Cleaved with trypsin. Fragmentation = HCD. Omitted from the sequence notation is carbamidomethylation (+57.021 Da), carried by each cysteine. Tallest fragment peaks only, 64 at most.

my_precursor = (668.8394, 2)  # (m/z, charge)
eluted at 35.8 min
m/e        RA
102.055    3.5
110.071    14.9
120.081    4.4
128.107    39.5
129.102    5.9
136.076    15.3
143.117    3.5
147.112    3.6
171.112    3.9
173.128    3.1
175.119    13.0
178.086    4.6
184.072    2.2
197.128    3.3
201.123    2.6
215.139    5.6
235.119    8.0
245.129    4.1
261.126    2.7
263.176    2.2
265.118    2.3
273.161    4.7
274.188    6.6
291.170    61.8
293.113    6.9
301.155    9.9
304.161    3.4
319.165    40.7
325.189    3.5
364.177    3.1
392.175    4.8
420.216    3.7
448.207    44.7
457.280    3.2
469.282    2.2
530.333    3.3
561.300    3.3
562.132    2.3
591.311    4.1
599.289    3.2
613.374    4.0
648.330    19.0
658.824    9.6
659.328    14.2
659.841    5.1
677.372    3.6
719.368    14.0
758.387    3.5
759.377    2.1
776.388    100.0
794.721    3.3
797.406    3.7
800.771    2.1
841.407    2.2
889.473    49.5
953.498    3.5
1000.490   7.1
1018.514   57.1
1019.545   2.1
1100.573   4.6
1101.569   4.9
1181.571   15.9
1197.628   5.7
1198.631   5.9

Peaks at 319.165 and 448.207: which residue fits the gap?
A gap of 129.042 fits glutamate (E), residue mass 129.043.

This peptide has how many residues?
Number of residues: 12.

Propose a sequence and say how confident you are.
(+42.01)-LYEIGAGTSEVR (0.99)

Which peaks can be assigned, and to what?
m/z 102.055: immonium E
m/z 128.107: a1
m/z 136.076: immonium Y
m/z 143.117: internal IG-CO
m/z 171.112: internal IG
m/z 175.119: y1
m/z 265.118: internal YE-CO
m/z 274.188: y2
m/z 291.170: a2
m/z 293.113: internal YE
m/z 301.155: b2-H2O
m/z 319.165: b2
m/z 420.216: a3
m/z 448.207: b3
m/z 591.311: y5
m/z 648.330: y6
m/z 719.368: y7
m/z 776.388: y8
m/z 889.473: y9
m/z 1018.514: y10
m/z 1181.571: y11

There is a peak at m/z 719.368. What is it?
m/z 719.368 corresponds to y7, i.e. the last 7 residues (AGTSEVR), charge 1+.

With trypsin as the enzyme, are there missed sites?
None.

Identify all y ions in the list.
y1, y2, y5, y6, y7, y8, y9, y10 and y11.